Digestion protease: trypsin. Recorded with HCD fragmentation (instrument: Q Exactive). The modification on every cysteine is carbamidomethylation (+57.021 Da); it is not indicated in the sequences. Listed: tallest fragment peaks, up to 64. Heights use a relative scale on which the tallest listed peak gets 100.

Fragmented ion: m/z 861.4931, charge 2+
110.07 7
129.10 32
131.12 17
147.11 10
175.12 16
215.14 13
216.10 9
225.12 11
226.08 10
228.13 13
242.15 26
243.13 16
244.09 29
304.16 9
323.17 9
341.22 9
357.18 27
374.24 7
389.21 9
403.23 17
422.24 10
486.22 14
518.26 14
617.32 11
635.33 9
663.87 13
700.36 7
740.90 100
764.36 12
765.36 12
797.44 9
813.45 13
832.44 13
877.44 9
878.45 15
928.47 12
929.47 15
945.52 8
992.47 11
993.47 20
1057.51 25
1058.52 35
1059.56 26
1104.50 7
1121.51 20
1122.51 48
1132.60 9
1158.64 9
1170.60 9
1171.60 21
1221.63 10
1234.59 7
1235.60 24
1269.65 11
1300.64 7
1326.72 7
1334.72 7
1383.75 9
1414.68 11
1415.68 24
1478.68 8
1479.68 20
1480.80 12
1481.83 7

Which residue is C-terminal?
K = lysine.

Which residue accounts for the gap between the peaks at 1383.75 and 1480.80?
For a gap of 97.05, the match is proline (P), with residue mass 97.05.

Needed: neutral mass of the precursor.
Applying (m/z − 1.00728) × 2 yields 1720.972 Da.

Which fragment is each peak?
[(129.10, "y1-H2O"), (147.11, "y1"), (323.17, "int(PGPA)"), (357.18, "int(IQ(deam)N)"), (374.24, "y3"), (422.24, "int(PGPAV)"), (486.22, "int(EIQ(deam)N)"), (663.87, "y12 2+"), (740.90, "y14 2+"), (797.44, "y15 2+"), (832.44, "y7"), (945.52, "y8"), (1158.64, "y10"), (1326.72, "y12"), (1383.75, "y13"), (1480.80, "y14")]

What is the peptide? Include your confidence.
* KLPGPAVNLSEIQ(deam)NIK [strong, 95%]

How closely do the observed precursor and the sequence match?
The calculated m/z is 861.4934, so the error is -0.4 ppm.

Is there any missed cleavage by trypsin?
The enzyme failed to cut after K1, giving a count of 1.

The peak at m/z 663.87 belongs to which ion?
Identity of m/z 663.87: y12 2+ - the last 12 residues (PAVNLSEIQNIK), charge 2+.

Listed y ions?
y1, y3, y7, y8, y10, y12, y13, y14 and y15.